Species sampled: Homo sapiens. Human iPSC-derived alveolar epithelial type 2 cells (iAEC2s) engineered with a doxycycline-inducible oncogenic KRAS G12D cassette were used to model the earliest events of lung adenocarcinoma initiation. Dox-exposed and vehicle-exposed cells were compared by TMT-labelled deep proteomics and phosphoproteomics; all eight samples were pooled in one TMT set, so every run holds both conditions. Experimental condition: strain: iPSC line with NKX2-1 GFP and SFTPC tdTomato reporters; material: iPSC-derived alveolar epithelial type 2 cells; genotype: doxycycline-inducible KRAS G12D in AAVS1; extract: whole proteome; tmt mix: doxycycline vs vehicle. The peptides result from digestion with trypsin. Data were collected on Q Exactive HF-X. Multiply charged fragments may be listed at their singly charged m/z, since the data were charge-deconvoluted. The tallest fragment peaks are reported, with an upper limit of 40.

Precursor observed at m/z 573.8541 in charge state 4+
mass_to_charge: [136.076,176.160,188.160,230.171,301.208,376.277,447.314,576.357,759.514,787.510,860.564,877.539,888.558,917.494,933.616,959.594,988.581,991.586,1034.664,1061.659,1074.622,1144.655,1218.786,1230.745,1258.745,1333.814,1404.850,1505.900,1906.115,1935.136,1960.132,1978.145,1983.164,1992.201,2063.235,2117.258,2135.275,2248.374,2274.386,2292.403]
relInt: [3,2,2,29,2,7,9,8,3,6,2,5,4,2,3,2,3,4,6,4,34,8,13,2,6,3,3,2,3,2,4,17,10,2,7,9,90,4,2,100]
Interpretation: [TMT6plex]-AK[TMT6plex]ETADAITK[TMT6plex]EAK[TMT6plex] (almost certain, 99%)
Matched intensity: 58% | Protein: Receptor expression-enhancing protein 5 (REEP5, Q00765) | Location: 163-175 | Species: Homo sapiens | Observed mass: 2291.387 Da
Fragment assignments: cleaved tag = 230.171 | b1 = 301.208 | y1 = 376.277 | y2 = 447.314 | y3 = 576.357 | a3 = 759.514 | b3 = 787.510 | a4 = 860.564 | b4 = 888.558 | y4 = 933.616 | b5 = 959.594 | y5 = 1034.664 | b6 = 1074.622 | y7 = 1218.786 | a8 = 1230.745 | b8 = 1258.745 | y8 = 1333.814 | y9 = 1404.850 | y10 = 1505.900 | y12 = 1992.201 | precursor = 2292.403